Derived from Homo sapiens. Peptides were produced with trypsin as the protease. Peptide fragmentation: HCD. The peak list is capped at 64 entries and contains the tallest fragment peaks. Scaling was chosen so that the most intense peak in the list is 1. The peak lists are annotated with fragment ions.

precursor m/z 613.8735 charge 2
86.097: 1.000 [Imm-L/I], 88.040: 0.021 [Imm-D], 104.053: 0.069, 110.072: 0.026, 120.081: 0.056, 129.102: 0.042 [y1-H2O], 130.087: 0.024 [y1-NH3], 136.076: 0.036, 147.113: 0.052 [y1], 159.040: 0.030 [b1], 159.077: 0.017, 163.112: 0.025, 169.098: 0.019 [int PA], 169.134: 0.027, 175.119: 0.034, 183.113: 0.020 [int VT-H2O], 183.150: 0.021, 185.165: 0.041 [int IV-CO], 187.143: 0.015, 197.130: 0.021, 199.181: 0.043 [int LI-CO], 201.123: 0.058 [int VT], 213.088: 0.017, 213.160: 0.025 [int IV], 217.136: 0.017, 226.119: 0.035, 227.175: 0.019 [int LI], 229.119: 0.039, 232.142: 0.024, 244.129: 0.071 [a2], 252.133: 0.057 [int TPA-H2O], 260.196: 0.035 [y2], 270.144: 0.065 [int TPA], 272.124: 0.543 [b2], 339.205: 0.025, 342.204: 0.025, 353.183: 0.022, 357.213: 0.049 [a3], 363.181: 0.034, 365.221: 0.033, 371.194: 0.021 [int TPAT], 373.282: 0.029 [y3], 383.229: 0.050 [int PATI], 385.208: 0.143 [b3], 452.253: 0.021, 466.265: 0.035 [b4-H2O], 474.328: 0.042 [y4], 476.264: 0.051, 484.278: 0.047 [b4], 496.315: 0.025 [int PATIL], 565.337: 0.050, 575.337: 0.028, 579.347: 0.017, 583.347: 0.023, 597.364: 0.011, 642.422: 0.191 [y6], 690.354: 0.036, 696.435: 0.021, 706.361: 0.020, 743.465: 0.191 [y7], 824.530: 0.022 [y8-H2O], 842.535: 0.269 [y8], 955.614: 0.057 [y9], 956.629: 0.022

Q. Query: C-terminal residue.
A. K (lysine).

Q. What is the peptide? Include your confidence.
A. [Carbamyl]-DLIVTPATILK
Assignment confidence: confident
Alternatives: n/a